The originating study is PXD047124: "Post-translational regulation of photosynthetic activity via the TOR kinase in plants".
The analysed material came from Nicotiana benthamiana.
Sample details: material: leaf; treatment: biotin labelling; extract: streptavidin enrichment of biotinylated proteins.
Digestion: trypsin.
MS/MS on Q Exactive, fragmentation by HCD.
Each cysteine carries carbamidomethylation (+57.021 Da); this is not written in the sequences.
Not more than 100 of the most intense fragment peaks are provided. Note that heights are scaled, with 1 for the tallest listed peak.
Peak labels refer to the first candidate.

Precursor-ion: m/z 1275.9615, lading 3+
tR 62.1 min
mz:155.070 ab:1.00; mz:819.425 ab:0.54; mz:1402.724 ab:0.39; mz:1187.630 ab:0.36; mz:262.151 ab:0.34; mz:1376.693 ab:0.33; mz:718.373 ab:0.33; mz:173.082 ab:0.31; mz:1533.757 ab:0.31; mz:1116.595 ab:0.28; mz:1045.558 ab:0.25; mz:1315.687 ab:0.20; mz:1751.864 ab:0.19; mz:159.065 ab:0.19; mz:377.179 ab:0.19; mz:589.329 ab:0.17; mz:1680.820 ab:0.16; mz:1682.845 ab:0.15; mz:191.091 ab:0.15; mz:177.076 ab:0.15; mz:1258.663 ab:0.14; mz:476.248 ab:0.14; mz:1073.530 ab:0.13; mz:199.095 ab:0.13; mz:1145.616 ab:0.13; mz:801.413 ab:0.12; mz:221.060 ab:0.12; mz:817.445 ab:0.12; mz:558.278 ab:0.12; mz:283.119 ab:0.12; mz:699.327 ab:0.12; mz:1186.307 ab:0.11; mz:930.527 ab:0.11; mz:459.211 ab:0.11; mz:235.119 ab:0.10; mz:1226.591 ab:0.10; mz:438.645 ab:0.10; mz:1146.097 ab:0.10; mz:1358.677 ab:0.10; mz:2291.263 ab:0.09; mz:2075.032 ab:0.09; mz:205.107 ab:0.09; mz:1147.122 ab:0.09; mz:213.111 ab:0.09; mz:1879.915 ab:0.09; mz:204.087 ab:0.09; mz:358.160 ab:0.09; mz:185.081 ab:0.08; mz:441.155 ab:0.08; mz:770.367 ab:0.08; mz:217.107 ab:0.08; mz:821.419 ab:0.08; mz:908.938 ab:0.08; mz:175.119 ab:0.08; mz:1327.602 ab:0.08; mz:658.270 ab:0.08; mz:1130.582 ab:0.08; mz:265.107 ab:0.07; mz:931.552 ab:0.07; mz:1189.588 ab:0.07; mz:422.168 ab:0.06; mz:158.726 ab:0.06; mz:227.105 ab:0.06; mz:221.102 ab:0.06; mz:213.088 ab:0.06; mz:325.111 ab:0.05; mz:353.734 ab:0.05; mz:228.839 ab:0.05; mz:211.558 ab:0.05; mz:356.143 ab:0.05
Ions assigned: y1 +R = 175.119, y2 +S = 262.151, y3 +D = 377.179, y4 +V = 476.248, y5 +L = 589.329, y6 +E = 718.373, y7 +V = 817.445, y8 +L = 930.527, y9 +D = 1045.558, y10 +A = 1116.595, y11 +A = 1187.630, y12 +Q = 1315.687, y13 +S = 1402.724, y14 +M = 1533.757, y15 +F = 1680.820, y16 +A = 1751.864, y17 +Q = 1879.915, b4 = 459.211, b5 +V = 558.278, b12 = 1376.693, b19 = 2075.032, b20(2+) +A = 1073.530, b12-18 = 1358.677, b17-17(2+) = 908.938, PD internal = 213.088, EEV internal = 358.160
Match: SLEEVPKTEYSIPDASSIQAFMSQAADLVELVDSR, 0.99
Precursor mass error: -1.0 ppm
Matched intensity: 46%
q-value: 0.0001
Observed mass: 3824.863 Da
Order taken from the database: S1-E4, P6-I12, P13-I18